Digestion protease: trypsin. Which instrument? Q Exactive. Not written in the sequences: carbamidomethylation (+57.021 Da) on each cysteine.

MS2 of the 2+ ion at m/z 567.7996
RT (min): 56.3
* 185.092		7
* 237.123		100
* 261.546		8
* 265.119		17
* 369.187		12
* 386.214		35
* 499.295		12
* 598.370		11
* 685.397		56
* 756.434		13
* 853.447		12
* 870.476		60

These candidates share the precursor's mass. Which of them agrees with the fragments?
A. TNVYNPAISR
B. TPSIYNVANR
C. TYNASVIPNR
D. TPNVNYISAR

Choose C, TYNASVIPNR. Ion types: b and y; matched: 0 for A, 0 for B, 7 for C and 0 for D.

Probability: 99%
Peak assignments: 386.21 y3; 499.30 y4; 598.37 y5; 685.40 y6; 756.43 y7; 870.48 y8; 265.12 b2; 369.19 y3-NH3; 853.45 y8-NH3; 237.12 a2